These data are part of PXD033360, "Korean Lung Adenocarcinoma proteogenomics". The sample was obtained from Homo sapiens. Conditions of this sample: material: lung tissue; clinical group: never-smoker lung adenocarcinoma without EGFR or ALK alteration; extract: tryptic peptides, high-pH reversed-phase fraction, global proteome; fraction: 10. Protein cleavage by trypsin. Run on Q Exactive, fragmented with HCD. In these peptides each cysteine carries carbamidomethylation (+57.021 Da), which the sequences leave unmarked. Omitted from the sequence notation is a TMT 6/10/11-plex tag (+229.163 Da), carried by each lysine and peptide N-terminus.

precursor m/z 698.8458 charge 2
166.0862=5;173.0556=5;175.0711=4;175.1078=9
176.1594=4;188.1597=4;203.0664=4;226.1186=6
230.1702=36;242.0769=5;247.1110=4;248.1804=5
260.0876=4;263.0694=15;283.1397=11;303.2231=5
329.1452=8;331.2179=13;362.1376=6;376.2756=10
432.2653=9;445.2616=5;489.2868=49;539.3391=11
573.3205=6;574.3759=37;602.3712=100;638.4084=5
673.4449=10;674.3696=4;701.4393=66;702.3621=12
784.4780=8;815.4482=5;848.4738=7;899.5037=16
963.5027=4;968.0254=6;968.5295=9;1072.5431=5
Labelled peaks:
- 175.1078: y(2) +GV
- 331.2179: b(1) +T
- 432.2653: b(2) +T
- 489.2868: b(3) +G
- 602.3712: b(4) +I
- 701.4393: b(5) +V
- 848.4738: b(6) +M[+15.9949]
- 963.5027: b(7) +D
- 329.1452: y(4)-H2O
- 784.4780: b(6)-CH4SO
- 899.5037: b(7)-CH4SO
- 303.2231: a(1)
- 574.3759: a(4)
- 673.4449: a(5)
- 173.0556: int GD
- 175.0711: int DS-CO
- 203.0664: int DS
- 242.0769: int DSG-H2O
- 247.1110: int VM[+15.9949]
- 260.0876: int DSG
- 263.0694: int M[+15.9949]D
- 362.1376: int VM[+15.9949]D
- 230.1702: intact tag
Best hit: TTGIVM[+15.9949]DSGDGV
How sure: secure, 99%
Elemental formula: C54[13C]4H98N13[15N]O23S; Calculated mass: 1395.6755 Da; Share of listed intensity explained: 79%; Backbone bonds with an ion: 8 of 11; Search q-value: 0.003; Precursor neutral mass: 1395.677 Da; Order not fixed by the main ion series: S8-D10, G11-V12